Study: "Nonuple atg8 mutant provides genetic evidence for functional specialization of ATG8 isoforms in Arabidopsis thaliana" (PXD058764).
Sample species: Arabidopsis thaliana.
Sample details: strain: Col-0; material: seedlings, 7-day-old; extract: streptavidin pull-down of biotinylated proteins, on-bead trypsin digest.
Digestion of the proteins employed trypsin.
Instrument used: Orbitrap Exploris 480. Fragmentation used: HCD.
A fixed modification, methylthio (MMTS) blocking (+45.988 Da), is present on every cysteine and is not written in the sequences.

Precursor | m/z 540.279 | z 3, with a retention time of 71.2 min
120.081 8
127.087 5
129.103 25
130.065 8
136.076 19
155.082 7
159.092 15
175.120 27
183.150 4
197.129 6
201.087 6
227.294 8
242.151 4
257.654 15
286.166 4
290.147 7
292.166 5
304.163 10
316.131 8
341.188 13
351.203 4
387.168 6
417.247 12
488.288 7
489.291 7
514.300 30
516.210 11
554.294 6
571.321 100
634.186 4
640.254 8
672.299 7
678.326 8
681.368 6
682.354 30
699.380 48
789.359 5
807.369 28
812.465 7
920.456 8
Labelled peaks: 175.12 = y1 | 304.16 = y2 | 417.25 = y3 | 514.30 = y4 | 257.65 = y4 2+ | 571.32 = y5 | 286.17 = y5 2+ | 699.38 = y6 | 812.47 = y7 | 292.17 = b2 | 678.33 = b5 | 807.37 = b6 | 920.46 = b7 | 554.29 = y5-NH3 | 681.37 = y6-H2O | 682.35 = y6-NH3 | 341.19 = y6-H2O 2+ | 789.36 = b6-H2O | 127.09 = internal-GP-CO | 155.08 = internal-GP | 201.09 = internal-EA | 242.15 = internal-IQ | 316.13 = internal-WE | 387.17 = internal-WEA | 516.21 = internal-WEAE | 136.08 = Y immonium | 159.09 = W immonium
Suggested sequence: YKWEAEIQGPLER (prob. 99%)
Chemical formula: C74H111N19O22
Theoretical neutral mass: 1617.8151 Da
Intensity explained: 81%
Cleavages seen: 9 of 12
Precursor neutral mass: 1617.815 Da
Residues the ladder does not order: Y1-K2, W3-A5